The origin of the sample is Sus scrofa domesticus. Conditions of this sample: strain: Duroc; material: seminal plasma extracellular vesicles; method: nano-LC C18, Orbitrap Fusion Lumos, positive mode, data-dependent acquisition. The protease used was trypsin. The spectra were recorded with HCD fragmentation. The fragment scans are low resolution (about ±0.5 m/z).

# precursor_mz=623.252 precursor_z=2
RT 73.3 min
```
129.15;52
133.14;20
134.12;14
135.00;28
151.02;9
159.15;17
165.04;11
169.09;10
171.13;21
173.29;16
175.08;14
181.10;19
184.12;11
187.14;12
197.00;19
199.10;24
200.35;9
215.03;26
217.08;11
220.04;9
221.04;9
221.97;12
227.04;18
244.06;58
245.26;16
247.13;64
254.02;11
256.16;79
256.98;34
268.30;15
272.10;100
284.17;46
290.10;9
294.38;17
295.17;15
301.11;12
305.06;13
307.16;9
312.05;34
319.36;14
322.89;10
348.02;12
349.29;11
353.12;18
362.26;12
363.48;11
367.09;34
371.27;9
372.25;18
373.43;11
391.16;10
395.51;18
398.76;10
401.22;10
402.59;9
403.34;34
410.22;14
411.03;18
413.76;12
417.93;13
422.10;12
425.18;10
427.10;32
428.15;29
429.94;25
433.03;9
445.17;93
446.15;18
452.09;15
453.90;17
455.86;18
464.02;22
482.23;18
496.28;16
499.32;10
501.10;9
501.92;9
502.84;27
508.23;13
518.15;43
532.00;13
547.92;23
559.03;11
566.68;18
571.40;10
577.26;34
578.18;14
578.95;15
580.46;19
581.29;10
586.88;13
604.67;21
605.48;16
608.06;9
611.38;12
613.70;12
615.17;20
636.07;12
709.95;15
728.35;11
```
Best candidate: [-17.0265]-QC[+57.0215]MDPWPTLD, 99%
Modifications: cyclisation to pyroglutamate on the N-terminus and carbamidomethylation on C2; Chemical formula: C54H76N12O18S2; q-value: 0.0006; Residues whose order the peaks leave open: Q1-C2, M3-D4, P7-T8, L9-D10
Explained peaks:
247.13  y2
445.17  y4
728.35  y6
272.10  b2
518.15  b4
615.17  b5
254.02  b2-H2O
501.10  b4-NH3
244.06  a2
159.15  imm W
446.15  y4 isotope